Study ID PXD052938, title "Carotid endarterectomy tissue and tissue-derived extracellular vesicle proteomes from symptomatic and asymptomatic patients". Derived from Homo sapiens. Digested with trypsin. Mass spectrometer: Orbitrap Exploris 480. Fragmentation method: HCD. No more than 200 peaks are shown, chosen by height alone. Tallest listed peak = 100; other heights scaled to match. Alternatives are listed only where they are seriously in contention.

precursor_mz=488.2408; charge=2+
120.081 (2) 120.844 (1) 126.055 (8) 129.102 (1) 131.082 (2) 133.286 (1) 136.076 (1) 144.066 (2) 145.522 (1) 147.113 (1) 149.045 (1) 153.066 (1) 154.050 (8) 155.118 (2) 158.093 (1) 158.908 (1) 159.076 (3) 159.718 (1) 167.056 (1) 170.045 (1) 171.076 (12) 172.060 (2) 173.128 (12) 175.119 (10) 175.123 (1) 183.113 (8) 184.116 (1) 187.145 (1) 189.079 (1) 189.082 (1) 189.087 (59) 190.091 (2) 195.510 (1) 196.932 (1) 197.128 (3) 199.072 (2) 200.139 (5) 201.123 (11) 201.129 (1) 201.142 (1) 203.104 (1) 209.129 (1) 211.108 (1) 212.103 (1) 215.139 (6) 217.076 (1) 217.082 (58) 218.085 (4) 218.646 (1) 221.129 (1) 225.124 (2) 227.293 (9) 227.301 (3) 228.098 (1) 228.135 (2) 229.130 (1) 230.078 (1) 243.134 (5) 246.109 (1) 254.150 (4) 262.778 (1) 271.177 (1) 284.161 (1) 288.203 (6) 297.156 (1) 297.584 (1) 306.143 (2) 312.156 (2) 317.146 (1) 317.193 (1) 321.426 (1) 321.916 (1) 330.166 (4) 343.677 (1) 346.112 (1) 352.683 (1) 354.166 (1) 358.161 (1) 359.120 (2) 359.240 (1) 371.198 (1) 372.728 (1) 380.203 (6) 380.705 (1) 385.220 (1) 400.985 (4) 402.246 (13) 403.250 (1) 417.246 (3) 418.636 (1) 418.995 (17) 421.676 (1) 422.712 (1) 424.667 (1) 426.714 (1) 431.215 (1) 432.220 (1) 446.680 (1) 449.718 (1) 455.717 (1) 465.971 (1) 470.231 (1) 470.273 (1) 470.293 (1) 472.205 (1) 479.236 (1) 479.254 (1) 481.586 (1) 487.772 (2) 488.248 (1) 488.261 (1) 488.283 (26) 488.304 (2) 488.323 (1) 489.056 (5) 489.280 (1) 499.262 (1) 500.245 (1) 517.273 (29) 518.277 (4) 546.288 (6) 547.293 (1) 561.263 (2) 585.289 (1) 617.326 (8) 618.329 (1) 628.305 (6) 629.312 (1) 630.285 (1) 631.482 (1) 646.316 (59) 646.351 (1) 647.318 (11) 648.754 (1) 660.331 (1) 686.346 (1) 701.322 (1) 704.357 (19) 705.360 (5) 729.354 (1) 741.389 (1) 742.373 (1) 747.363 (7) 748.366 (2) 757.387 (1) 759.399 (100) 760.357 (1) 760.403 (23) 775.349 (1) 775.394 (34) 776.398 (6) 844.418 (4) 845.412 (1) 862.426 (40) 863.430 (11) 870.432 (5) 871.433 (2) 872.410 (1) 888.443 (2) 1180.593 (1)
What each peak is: y1-17 at 158.093; y1 at 175.119; a2 at 189.087; a2 M+1 at 190.091; b2-18 at 199.072; internal NI-28 at 200.139; internal NI-28 M+1 at 201.142; internal EL-28 at 215.139; b2 at 217.082; b2 M+1 at 218.085; internal EL-18 at 225.124; internal NI at 228.135; internal DN at 230.078; internal EL at 243.134; y2-17 at 271.177; y2 at 288.203; b3-18 at 312.156; b3 at 330.166; internal LED at 358.161; internal EDN at 359.120; y6-18(2+) at 371.198; y6(2+) at 380.203; y6(2+) M+1 at 380.705; y3-17 at 385.220; y3 at 402.246; y3 M+1 at 403.250; internal LEDN at 472.205; precursor-18(2+) at 479.236; y4-18 at 499.262; y4-17 at 500.245; y4 at 517.273; y4 M+1 at 518.277; y5-18 at 628.305; y5-18 M+1 at 629.312; y5 at 646.316; y5 M+1 at 647.318; y6-18 at 741.389; y6-17 at 742.373; y6 at 759.399; y6 M+1 at 760.403; y7-18 at 870.432; y7-18 M+1 at 871.433; y7 at 888.443
Candidates:
1. SELEDNIR 99%
PTMs: none; Share of listed intensity explained: 55%; Cleavages seen: 7 of 7; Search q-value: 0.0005; Organism: Homo sapiens; Order taken from the database: none
Probable second peptide in the scan: ISASAEELR (2+, m/z 488.26): b2 at 201.123; y3 at 417.246; y4 at 546.288; y5 at 617.326; y6 at 704.357; y7 at 775.394; y8 at 862.426